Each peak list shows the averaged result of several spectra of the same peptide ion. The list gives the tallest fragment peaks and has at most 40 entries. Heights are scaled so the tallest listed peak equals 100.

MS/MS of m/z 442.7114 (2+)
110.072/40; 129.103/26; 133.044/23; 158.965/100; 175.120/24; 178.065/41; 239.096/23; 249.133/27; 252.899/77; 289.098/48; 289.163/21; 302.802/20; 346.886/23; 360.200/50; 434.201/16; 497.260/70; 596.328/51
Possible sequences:
* C[+57.0215]QVHAGGR, probability 99%
Modified residues: carbamidomethylation on C1; Protein: Succinate--CoA ligase [ADP-forming] subunit beta (sucC, P0A836); Organism: Escherichia coli
Fragment assignments: 110.072: imm H | 133.044: a1 | 175.120: y1 | 249.133: y5^2 | 289.098: b2 | 289.163: y3 | 360.200: y4 | 434.201: precursor-17^2 | 497.260: y5 | 596.328: y6

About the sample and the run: Sample source (organism): Escherichia coli. Fragmented using HCD.